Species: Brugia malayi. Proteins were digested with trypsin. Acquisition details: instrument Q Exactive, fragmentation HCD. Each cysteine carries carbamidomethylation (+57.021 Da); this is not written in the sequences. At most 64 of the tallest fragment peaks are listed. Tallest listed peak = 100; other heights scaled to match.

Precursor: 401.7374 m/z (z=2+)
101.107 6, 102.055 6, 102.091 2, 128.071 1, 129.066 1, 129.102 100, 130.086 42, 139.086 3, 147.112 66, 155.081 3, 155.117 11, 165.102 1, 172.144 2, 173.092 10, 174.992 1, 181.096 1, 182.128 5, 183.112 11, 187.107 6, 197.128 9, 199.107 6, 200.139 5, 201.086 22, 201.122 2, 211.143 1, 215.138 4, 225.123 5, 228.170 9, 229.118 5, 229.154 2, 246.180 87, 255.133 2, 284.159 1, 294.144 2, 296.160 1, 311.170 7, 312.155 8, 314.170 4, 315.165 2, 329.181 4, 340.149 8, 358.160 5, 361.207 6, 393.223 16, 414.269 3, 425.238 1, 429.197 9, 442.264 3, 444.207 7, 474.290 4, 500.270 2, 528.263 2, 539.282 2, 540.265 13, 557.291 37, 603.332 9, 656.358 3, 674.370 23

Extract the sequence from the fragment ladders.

In neutral form, the 2+ precursor at m/z 401.7374 has a mass of 801.460 Da.

y-ion ladder, read starting at the C-terminus, from H2O plus a proton (19.018):
y1 147.112: +128.094 = K
y2 246.180: +99.068 = V
y3 361.207: +115.027 = D
y4 474.290: +113.083 = L/I
y5 603.332: +129.042 = E
y6 674.370: +71.038 = A
Step from the last y ion to MH+: 128.10 = K

The b ladder begins at 1.007 (a proton) and is read from the N-terminus:
b2 200.139: +199.132 = a gap that may be A + K (this step gives no order)
b3 329.181: +129.042 = E
b4 442.264: +113.083 = L/I
b5 557.291: +115.027 = D
b6 656.358: +99.067 = V
From the final b ion to the full peptide (MH+, water subtracted): 128.10 = K

Matched peptide: KAEIDVK. Calculated mass: 801.460 Da. Caveat: nothing in these steps tells L from I.

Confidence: 0.99
Peaks accounted for:
  129.102 y1-H2O
  246.180 y2
  147.112 y1
  130.086 y1-NH3
  557.291 b5
  674.370 y6
  201.086 int(AE)
  393.223 precursor-NH3++
  540.265 b5-NH3
  183.112 b2-NH3
  173.092 int(AE-CO)
  228.170 y2-H2O
  429.197 int(AEID)
  603.332 y5
  312.155 b3-NH3
  340.149 int(EID-H2O)
  311.170 b3-H2O
  361.207 y3
  102.055 imm. E
  101.107 a1
  229.118 int(ID)
  200.139 b2
  182.128 b2-H2O
  358.160 int(EID)
  314.170 int(AEI)
  329.181 b3
  474.290 y4
  442.264 b4
  656.358 b6
  414.269 a4
  229.154 y2-NH3
  539.282 b5-H2O
  172.144 a2
  201.122 int(ID-CO)
  296.160 int(AEI-H2O)
  425.238 b4-NH3